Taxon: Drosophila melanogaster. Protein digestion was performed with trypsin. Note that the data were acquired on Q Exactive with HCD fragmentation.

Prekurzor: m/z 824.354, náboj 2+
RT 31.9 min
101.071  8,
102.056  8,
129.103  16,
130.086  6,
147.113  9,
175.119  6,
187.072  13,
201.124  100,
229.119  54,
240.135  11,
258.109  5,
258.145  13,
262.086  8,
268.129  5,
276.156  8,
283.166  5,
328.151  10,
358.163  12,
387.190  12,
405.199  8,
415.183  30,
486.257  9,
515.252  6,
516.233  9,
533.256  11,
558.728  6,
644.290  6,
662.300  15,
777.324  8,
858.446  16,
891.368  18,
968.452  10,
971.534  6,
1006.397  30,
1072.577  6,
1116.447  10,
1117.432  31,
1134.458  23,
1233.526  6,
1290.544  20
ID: DLEGVQDNDEQEEK (high, 99%)
PTMs: none | Calculated monoisotopic mass: 1646.6908 Da | Explained intensity: 84% | Bond coverage: 12 of 13 | Measured neutral mass: 1646.693 Da | Stretches of unproven order: D1-L2
Peak assignments: 201.124 = a2, 229.119 = b2, 1117.432 = y9-NH3, 415.183 = b4, 1006.397 = y8, 1134.458 = y9, 1290.544 = y11, 891.368 = y7, 129.103 = y1-H2O, 662.300 = y5, 258.145 = y2-H2O, 187.072 = internal-EG, 387.190 = y3-H2O, 358.163 = b3, 533.256 = y4, 1116.447 = y9-H2O, 147.113 = y1, 516.233 = y4-NH3, 777.324 = y6, 102.056 = Imm-E, 405.199 = y3, 276.156 = y2, 101.071 = Imm-Q, 130.086 = y1-NH3, 1233.526 = y10, 515.252 = y4-H2O, 558.728 = y9-H2O 2+, 644.290 = y5-H2O, 258.109 = internal-EQ